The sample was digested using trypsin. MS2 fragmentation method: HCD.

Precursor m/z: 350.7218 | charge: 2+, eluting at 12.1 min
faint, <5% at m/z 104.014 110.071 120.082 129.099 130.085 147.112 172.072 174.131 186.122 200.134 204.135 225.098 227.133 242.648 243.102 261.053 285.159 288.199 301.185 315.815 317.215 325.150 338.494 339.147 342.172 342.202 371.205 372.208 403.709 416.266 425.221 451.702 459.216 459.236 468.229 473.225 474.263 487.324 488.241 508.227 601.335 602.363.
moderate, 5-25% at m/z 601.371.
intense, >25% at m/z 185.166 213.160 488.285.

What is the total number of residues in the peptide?
7 amino acid residues.

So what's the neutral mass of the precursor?
(m/z − 1.00728) × 2 = 699.429 Da.

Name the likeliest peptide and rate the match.
VIGNIGK (high, 95%)

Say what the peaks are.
{"y(1)-NH3": 130.085, "y(1)": 147.112, "internal-GN": 172.072, "a(2)": 185.166, "y(2)-H2O": 186.122, "y(2)": 204.135, "b(2)": 213.160, "internal-IGN": 285.159, "y(6)^2": 301.185, "y(3)": 317.215, "precursor-NH3^2": 342.202, "y(5)": 488.285, "y(6)": 601.371}

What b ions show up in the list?
b2.